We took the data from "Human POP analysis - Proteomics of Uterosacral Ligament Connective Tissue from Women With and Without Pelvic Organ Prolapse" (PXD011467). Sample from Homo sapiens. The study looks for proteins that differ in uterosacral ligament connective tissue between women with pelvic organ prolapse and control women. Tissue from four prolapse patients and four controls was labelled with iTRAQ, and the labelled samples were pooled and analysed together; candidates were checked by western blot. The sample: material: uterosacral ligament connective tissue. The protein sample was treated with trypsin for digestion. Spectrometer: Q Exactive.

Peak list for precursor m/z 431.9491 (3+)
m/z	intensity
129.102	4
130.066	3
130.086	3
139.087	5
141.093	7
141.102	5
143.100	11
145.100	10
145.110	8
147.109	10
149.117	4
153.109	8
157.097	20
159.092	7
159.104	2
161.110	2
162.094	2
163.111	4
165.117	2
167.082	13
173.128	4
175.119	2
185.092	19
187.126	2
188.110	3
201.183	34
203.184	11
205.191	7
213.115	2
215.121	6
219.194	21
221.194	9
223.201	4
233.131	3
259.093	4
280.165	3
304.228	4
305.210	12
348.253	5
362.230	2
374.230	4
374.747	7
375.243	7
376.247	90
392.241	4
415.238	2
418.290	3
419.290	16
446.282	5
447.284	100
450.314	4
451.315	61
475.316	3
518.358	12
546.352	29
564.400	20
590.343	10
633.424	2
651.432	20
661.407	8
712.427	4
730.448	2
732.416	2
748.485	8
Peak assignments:
ion	m/z
y1+	451.32
y2+	564.40
y3+	651.43
y4+	748.49
y4++	374.75
b1+	376.25
b2+	447.28
b3+	546.35
b5+	730.45
y3-H2O+	633.42
b5-H2O+	712.43
a1+	348.25
a2+	419.29
a3+	518.36
internal PS-CO	157.10
internal PS-H2O	167.08
internal PS	185.09
cleaved tag	305.21
Sequences that fit:
- (+304.21)-AAVPSIK(+304.21), probability 0.99
Molecular formula: C45[13C]14H104N14[15N]2O15
Theoretical neutral mass: 1292.8277 Da
Precursor error: -1.8 ppm
Protein: Phosphoglycerate kinase 1 (PGK1, P00558)
Protein's organism: Homo sapiens
Precursor neutral mass: 1292.825 Da
Residues whose order the peaks leave open: none